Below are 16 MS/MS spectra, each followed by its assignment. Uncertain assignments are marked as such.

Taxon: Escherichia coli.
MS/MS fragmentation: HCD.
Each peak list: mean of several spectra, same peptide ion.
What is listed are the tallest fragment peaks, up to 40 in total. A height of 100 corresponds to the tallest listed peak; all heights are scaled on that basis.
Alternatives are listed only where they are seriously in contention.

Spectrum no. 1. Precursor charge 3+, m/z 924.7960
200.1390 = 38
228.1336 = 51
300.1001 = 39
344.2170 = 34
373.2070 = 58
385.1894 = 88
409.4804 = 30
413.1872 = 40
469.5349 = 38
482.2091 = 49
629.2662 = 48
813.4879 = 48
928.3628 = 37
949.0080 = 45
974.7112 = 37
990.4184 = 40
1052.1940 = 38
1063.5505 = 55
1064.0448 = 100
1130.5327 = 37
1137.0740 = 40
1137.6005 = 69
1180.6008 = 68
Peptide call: Q[Gln->pyro-Glu]GMISFTQQNEQEADRIGIQVLQR
Confidence in the match: 90%
Modifications: cyclisation to pyroglutamate on Q1
Fragment matches: {"y7": 813.4879, "y16++": 949.0080, "y18++": 1063.5505, "y19++": 1137.0740, "y20++": 1180.6008, "b3": 300.1001, "b4": 413.1872, "b5-H2O": 482.2091, "b6-H2O": 629.2662, "a4": 385.1894, "y18++ isotope": 1064.0448}

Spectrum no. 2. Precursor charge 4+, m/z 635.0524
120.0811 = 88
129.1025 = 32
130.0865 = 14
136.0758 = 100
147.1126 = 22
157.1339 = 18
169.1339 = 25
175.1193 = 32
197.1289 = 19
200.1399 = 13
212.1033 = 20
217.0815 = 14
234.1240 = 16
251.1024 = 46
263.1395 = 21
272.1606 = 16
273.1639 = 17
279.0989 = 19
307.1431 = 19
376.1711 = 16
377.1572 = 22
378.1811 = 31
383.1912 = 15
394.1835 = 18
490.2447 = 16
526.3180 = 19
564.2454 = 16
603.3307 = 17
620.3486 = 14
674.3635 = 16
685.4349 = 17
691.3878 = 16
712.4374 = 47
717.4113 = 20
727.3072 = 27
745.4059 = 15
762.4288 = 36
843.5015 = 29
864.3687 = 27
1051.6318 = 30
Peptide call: QQHLLAAITDYYQQHYADAC[Carbamidomethyl]K
Confidence in the match: 99%
Modifications: carbamidomethylation on C20
Fragment matches: {"y1": 147.1126, "y2": 307.1431, "y3": 378.1811, "y5": 564.2454, "y6": 727.3072, "y7": 864.3687, "b3": 394.1835, "b5": 620.3486, "b6": 691.3878, "b7": 762.4288, "y1-H2O": 129.1025, "y1-NH3": 130.0865, "b3-H2O": 376.1711, "b3-NH3": 377.1572, "b4-NH3": 490.2447, "b5-NH3": 603.3307, "b6-NH3": 674.3635, "b7-NH3": 745.4059, "int(TD)": 217.0815, "int(DY-CO)": 251.1024, "int(DY)": 279.0989, "Y immonium": 136.0758}

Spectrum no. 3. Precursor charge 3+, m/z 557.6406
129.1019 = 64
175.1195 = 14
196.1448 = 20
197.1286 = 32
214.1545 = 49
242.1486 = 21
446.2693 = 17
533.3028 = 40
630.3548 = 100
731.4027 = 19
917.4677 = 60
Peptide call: QLALEAKGETPSAVTR
Confidence in the match: 90%
Modifications: none
Fragment matches: {"y1": 175.1195, "y4": 446.2693, "y5": 533.3028, "y6": 630.3548, "y7": 731.4027, "y9": 917.4677, "b2": 242.1486, "a2": 214.1545}

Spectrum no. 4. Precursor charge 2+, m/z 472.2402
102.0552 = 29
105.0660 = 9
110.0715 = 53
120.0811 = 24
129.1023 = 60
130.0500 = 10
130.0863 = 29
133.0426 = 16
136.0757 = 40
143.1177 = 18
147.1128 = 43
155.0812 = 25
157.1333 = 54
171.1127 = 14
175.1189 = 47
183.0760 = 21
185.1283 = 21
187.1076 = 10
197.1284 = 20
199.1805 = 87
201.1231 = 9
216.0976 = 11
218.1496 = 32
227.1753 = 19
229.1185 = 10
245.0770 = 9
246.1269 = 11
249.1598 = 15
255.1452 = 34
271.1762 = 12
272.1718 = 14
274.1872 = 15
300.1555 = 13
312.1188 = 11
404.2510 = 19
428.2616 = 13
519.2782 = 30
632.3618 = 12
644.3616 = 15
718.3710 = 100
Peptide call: Q[Gln->pyro-Glu]AELDSVAK
Confidence in the match: 99%
Modifications: cyclisation to pyroglutamate on Q1
Fragment matches: {"y1": 147.1128, "y2": 218.1496, "y4": 404.2510, "y5": 519.2782, "y6": 632.3618, "b2": 183.0760, "b3": 312.1188, "y1-H2O": 129.1023, "y1-NH3": 130.0863, "y2-NH3": 201.1231, "a2": 155.0812, "E immonium": 102.0552}

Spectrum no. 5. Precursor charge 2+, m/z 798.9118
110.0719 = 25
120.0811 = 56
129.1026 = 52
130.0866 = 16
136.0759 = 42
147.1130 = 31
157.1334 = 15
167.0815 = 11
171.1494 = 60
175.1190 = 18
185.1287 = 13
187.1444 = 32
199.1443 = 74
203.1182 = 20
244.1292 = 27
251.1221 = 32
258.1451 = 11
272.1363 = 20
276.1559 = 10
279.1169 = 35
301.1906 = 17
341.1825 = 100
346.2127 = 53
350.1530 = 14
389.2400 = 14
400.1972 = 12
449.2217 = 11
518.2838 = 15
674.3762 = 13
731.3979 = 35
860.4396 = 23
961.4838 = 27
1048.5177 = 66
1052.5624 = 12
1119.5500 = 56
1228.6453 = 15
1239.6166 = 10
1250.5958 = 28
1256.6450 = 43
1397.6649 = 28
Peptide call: RDGLMLTLQNNPPQ
Confidence in the match: 60%
Runners-up: something unlisted [40%]
Fragment matches: {"y2": 244.1292, "y3": 341.1825, "b2": 272.1363, "b11": 1256.6450, "b11-NH3": 1239.6166, "a11": 1228.6453}

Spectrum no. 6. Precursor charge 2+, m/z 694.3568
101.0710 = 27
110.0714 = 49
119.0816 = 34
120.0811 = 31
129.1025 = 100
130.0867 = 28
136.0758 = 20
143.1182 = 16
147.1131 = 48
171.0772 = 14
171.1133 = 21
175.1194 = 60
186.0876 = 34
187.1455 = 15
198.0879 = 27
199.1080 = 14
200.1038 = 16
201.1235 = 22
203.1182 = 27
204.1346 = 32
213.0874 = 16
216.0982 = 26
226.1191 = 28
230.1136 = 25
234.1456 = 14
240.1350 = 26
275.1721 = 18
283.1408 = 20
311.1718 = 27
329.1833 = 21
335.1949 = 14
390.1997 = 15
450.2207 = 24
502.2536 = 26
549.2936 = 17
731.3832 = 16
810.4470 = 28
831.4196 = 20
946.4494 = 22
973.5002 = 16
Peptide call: QSLLN[Deamidated]GPQVDTSK
Confidence in the match: 99%
Modifications: deamidation on N5
Fragment matches: {"y1": 147.1131, "y2": 234.1456, "y3": 335.1949, "y4": 450.2207, "y5": 549.2936, "y8": 831.4196, "y9": 946.4494, "b2": 216.0982, "b3": 329.1833, "y1-H2O": 129.1025, "y1-NH3": 130.0867, "b2-H2O": 198.0879, "b3-H2O": 311.1718, "a1": 101.0710, "int(GPQ)": 283.1408}

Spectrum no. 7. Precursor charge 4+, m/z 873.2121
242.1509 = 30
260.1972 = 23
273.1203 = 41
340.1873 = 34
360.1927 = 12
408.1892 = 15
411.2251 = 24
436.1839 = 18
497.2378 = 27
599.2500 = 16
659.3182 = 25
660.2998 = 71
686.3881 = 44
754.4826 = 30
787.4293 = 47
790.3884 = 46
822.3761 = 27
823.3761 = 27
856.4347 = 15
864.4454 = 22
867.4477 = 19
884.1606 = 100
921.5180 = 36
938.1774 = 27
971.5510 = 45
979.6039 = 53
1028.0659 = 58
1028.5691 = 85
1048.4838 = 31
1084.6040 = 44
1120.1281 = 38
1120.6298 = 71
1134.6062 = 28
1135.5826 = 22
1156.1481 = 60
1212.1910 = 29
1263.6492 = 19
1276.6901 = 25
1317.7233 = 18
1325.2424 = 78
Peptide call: QITGNYYPELAALN[Deamidated]VENFKTDKPQPVNALLK
Confidence in the match: 50%
Runners-up: QITGNYYPELAALNVEN[Deamidated]FKTDKPQPVNALLK [20%]; QITGN[Deamidated]YYPELAALNVENFKTDKPQPVNALLK [20%]
Fragment matches, taking the likeliest candidate: {"y2": 260.1972, "y7": 754.4826, "y9": 979.6039, "y16++": 921.5180, "y18++": 1028.5691, "y20++": 1120.6298, "y21++": 1156.1481, "y24+++": 884.1606, "b2": 242.1509, "b5-NH3": 497.2378, "b6-H2O": 659.3182, "b6-NH3": 660.2998, "b7-NH3": 823.3761, "b9-H2O": 1048.4838, "int(TGN)": 273.1203, "int(PEL)": 340.1873, "int(PELA)": 411.2251, "int(TGNY)": 436.1839}

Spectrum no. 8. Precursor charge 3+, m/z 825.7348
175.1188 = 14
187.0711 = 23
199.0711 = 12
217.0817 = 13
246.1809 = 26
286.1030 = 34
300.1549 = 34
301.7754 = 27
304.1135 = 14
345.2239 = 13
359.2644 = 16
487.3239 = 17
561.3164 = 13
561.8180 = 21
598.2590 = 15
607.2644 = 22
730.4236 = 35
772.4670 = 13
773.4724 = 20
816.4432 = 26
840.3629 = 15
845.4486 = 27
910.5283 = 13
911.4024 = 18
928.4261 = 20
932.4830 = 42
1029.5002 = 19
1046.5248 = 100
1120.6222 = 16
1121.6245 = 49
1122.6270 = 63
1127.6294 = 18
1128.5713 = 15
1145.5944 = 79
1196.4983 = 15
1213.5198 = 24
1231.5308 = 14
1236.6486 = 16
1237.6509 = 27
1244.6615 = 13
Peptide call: QYVHNGGTASDTVVNSDGWQIVK
Confidence in the match: 90%
Modifications: none
Fragment matches: {"y2": 246.1809, "y3": 359.2644, "y4": 487.3239, "y6": 730.4236, "y7": 845.4486, "y8": 932.4830, "y9": 1046.5248, "y10": 1145.5944, "y11": 1244.6615, "b9": 928.4261, "b12": 1231.5308, "y9-NH3": 1029.5002, "y10-NH3": 1128.5713, "b8-NH3": 840.3629, "b9-NH3": 911.4024, "b12-H2O": 1213.5198, "b12-H2O++": 607.2644, "int(DT-H2O)": 199.0711, "int(DT)": 217.0817, "int(SDT-H2O)": 286.1030, "int(SDT)": 304.1135}

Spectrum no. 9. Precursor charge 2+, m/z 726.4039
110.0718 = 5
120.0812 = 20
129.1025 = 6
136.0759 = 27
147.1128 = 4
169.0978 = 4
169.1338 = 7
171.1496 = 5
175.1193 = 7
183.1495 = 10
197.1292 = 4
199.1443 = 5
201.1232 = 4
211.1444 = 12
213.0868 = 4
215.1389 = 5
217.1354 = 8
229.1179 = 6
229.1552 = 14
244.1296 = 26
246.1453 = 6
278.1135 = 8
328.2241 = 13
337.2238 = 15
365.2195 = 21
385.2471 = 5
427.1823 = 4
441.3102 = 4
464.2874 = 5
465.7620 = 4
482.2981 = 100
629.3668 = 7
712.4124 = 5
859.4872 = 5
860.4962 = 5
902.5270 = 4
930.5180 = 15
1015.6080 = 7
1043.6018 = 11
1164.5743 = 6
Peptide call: QRNSLLFAIYNI
Confidence in the match: 90%
Modifications: none
Fragment matches: {"y2": 246.1453, "b6": 712.4124, "b7": 859.4872, "b8": 930.5180, "b8++": 465.7620, "b9": 1043.6018, "y2-NH3": 229.1179, "a8": 902.5270, "a9": 1015.6080, "F immonium": 120.0812, "Y immonium": 136.0759, "b7 isotope": 860.4962}

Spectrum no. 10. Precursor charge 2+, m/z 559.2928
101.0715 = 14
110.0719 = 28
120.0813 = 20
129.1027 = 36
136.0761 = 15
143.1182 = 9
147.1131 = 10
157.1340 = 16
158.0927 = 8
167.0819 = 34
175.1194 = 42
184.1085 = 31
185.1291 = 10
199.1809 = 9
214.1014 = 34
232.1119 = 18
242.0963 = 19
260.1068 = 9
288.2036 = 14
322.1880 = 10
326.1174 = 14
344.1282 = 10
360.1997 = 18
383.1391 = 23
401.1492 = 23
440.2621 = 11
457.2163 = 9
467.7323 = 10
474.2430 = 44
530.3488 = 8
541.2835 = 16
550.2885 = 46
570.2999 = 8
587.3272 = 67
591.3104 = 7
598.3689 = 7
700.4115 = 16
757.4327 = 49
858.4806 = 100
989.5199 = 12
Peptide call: QMTGLLNGQR
Confidence in the match: 99%
Modifications: none
Fragment matches: {"y1": 175.1194, "y3": 360.1997, "y4": 474.2430, "y5": 587.3272, "y6": 700.4115, "y7": 757.4327, "y8": 858.4806, "y9": 989.5199, "b2": 260.1068, "y1-NH3": 158.0927, "y4-NH3": 457.2163, "y5-NH3": 570.2999, "b2-H2O": 242.0963, "b3-NH3": 344.1282, "b4-NH3": 401.1492, "a1": 101.0715, "a2": 232.1119, "precursor-H2O++": 550.2885}

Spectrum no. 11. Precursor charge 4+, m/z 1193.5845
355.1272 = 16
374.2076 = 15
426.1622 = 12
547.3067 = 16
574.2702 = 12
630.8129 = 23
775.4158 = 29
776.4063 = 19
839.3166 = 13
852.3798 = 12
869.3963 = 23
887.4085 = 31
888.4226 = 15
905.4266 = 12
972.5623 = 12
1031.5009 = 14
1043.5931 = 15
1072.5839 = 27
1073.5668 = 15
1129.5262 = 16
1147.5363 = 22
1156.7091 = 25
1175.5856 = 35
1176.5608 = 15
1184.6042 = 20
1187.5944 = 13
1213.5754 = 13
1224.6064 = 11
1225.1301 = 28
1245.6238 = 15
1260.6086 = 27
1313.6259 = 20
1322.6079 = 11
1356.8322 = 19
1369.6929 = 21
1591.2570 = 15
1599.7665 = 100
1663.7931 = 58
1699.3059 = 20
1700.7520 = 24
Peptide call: QTPDTATTAPYLLAGAPTFDLSISQFREDFNSQN[Deamidated]PSLPLNEFR
Confidence in the match: 35%
Runners-up: QTPDTATTAPYLLAGAPTFDLSISQFREDFNSQNPSLPLN[Deamidated]EFR [20%]; QTPDTATTAPYLLAGAPTFDLSISQFREDFN[Deamidated]SQNPSLPLNEFR [5%]; something unlisted [40%]
Fragment matches, taking the likeliest candidate: {"y6": 775.4158, "y9": 1072.5839, "y10": 1187.5944, "y14": 1663.7931, "y20++": 1213.5754, "y22++": 1313.6259, "b9": 887.4085, "b11": 1147.5363, "b12": 1260.6086, "y27-H2O++": 1591.2570, "b9-H2O": 869.3963, "b11-H2O": 1129.5262, "int(PYL)": 374.2076, "y6 isotope": 776.4063, "b9 isotope": 888.4226}

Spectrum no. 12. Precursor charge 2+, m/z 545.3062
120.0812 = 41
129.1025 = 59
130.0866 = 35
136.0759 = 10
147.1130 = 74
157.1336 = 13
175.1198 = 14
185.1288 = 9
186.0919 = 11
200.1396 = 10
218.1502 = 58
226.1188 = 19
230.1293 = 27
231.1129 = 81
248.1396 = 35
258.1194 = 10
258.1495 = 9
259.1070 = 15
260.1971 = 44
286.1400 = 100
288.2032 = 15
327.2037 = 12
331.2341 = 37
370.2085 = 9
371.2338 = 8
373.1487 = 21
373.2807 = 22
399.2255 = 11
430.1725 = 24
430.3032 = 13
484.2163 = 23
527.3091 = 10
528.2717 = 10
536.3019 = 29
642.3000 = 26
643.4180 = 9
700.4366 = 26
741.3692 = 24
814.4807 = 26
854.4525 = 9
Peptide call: QFNGVNVLAK
Confidence in the match: 99%
Modifications: none
Fragment matches: {"y1": 147.1130, "y2": 218.1502, "y3": 331.2341, "y4": 430.3032, "y6": 643.4180, "y7": 700.4366, "y8": 814.4807, "y1-H2O": 129.1025, "y1-NH3": 130.0866, "y2-H2O": 200.1396, "y8-NH3++": 399.2255, "b2-NH3": 259.1070, "b3-NH3": 373.1487, "b4-NH3": 430.1725, "b6-H2O": 642.3000, "b7-H2O": 741.3692, "b8-H2O": 854.4525, "a2": 248.1396, "precursor-H2O++": 536.3019, "int(LA-CO)": 157.1336, "int(LA)": 185.1288, "int(NVL)": 327.2037, "int(GVNV)": 370.2085, "F immonium": 120.0812}

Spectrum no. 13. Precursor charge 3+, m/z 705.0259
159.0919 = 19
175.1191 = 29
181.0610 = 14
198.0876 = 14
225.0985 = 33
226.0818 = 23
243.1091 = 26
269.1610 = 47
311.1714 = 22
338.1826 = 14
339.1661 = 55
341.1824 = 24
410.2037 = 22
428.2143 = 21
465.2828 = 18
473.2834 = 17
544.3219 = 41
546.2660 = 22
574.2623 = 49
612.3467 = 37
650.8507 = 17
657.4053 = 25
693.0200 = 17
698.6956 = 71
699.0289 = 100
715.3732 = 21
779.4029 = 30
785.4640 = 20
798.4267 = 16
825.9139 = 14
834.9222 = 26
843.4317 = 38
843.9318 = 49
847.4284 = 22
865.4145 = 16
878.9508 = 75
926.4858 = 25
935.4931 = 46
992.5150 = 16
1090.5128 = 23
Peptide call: QN[Deamidated]LAQQERTEEQLANIAR
Confidence in the match: 99%
Modifications: deamidation on N2
Fragment matches: {"y1": 175.1191, "y4": 473.2834, "y5": 544.3219, "y6": 657.4053, "y7": 785.4640, "y11++": 650.8507, "y12++": 715.3732, "y13++": 779.4029, "y14++": 843.4317, "y15++": 878.9508, "y16++": 935.4931, "b4": 428.2143, "y14-NH3++": 834.9222, "y16-H2O++": 926.4858, "b2-H2O": 226.0818, "b3-H2O": 339.1661, "b4-H2O": 410.2037, "precursor-H2O+++": 699.0289, "y14++ isotope": 843.9318}

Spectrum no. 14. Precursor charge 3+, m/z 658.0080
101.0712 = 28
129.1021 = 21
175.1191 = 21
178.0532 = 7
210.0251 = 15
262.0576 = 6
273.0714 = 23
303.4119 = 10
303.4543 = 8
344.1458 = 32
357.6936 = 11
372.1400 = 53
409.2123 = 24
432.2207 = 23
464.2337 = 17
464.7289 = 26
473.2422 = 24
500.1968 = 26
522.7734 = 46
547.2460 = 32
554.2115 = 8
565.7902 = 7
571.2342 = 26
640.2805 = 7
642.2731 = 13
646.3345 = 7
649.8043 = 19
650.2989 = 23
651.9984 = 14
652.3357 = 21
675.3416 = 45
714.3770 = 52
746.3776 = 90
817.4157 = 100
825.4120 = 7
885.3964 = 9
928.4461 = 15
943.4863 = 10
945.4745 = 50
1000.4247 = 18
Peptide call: QKSTKQQEATQPDDVIR
Confidence in the match: 90%
Modifications: none
Fragment matches: {"y1": 175.1191, "y6": 714.3770, "y6++": 357.6936, "y8": 943.4863, "b10++": 565.7902, "y7-NH3": 825.4120, "a1": 101.0712, "precursor-H2O+++": 651.9984, "precursor-NH3+++": 652.3357}

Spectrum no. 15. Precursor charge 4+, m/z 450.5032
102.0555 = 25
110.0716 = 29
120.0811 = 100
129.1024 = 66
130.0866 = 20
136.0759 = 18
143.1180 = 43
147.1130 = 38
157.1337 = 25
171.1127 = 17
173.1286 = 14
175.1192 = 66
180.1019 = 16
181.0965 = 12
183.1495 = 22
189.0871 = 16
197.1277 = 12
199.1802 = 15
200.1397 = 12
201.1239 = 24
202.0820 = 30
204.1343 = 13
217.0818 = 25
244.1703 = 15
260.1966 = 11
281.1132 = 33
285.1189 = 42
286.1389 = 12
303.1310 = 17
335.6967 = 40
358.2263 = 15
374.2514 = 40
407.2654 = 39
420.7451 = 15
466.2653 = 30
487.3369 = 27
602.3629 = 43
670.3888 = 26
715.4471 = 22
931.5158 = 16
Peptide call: PLKEETGISELDIAKR
Confidence in the match: 90%
Modifications: none
Fragment matches: {"y1": 175.1192, "y3": 374.2514, "y4": 487.3369, "y4++": 244.1703, "y5": 602.3629, "y6": 715.4471, "y6++": 358.2263, "y8": 931.5158, "y8++": 466.2653, "a2": 183.1495, "E immonium": 102.0555}

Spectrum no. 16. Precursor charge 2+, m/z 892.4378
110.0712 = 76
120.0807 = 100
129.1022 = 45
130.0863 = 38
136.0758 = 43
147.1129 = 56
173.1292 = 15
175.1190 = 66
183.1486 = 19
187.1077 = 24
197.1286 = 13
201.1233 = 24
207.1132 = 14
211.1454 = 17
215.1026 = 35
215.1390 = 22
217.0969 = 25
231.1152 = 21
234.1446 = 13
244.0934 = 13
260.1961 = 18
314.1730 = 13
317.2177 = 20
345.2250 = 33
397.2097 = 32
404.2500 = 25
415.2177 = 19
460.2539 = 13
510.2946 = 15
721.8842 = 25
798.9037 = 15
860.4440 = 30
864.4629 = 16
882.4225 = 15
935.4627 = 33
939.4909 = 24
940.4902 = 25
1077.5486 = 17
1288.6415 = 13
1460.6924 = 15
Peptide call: PM[Oxidation]TDRPGLDFSFSGLK
Confidence in the match: 90%
Modifications: oxidation on M2
Fragment matches: {"y1": 147.1129, "y2": 260.1961, "y3": 317.2177, "y4": 404.2500, "y1-H2O": 129.1022, "y1-NH3": 130.0863, "y8-H2O": 882.4225, "b9-CH4SO": 935.4627, "b14-CH4SO": 1460.6924, "a2": 217.0969, "precursor-CH4SO++": 860.4440, "F immonium": 120.0807}